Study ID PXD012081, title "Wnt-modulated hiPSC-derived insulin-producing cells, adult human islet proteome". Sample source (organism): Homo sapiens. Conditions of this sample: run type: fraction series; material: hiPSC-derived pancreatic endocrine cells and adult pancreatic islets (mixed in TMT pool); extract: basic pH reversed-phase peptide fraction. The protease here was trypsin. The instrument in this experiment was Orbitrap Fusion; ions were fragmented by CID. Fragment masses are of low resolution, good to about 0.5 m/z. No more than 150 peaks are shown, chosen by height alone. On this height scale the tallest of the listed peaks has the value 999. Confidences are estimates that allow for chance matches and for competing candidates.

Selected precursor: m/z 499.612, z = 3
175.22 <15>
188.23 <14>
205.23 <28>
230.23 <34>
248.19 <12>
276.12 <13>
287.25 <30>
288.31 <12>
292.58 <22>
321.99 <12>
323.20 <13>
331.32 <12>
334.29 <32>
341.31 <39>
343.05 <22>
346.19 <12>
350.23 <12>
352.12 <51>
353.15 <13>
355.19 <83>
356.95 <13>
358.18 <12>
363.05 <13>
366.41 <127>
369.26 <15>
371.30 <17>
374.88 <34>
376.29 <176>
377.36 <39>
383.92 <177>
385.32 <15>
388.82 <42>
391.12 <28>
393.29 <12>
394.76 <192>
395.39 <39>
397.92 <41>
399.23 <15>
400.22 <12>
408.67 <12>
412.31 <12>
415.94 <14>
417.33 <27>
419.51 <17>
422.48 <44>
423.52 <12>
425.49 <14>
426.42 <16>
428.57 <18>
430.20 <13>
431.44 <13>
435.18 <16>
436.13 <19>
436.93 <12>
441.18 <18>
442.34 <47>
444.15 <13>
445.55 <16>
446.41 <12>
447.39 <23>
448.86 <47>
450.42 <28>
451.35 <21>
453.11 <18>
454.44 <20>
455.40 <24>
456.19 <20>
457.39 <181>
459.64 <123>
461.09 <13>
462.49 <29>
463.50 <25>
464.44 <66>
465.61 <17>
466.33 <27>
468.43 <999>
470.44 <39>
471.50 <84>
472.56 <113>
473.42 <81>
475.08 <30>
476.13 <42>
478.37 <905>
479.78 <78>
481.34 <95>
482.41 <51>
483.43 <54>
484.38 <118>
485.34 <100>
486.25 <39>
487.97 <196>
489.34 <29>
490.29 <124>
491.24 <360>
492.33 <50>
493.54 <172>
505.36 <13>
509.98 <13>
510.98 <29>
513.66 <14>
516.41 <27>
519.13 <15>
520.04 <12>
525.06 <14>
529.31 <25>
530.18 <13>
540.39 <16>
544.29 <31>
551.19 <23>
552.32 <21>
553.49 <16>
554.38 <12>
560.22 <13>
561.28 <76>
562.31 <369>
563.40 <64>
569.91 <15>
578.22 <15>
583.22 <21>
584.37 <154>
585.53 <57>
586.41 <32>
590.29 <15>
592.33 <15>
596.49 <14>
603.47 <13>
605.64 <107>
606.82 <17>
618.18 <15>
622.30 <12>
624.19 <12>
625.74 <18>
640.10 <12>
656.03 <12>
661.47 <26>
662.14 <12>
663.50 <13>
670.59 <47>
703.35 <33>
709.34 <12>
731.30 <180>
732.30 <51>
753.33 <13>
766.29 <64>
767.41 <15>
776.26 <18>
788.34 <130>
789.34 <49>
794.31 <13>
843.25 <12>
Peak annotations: 376.29 (y1 +K(+229.16)), 491.24 (y2 +D), 562.31 (y3 +A), 355.19 (y4²⁺ +M(+15.99)), 766.29 (y5 +G), 383.92 (y5²⁺), 457.39 (y6²⁺ +M(+15.99)), 584.37 (b3 +(+229.16)-QLL), 731.30 (b4 +M(+15.99)), 366.41 (b4²⁺), 788.34 (b5 +G), 394.76 (b5²⁺), 468.43 (b6²⁺ +M(+15.99)), 544.29 (y3-H2O), 493.54 (precursor-H2O³⁺), 377.36 (y1+i), 492.33 (y2+i), 563.40 (y3+i), 585.53 (b3+i), 732.30 (b4+i), 767.41 (y5+i), 789.34 (b5+i)
Call: (+229.16)-QLLM(+15.99)GM(+15.99)ADK(+229.16) (99%)
Molecular formula: C58[13C]8H115N13[15N]2O19S2 | Calculated mass: 1495.8144 Da | Precursor neutral mass: 1495.814 Da | Residues the ladder does not order: Q1-L3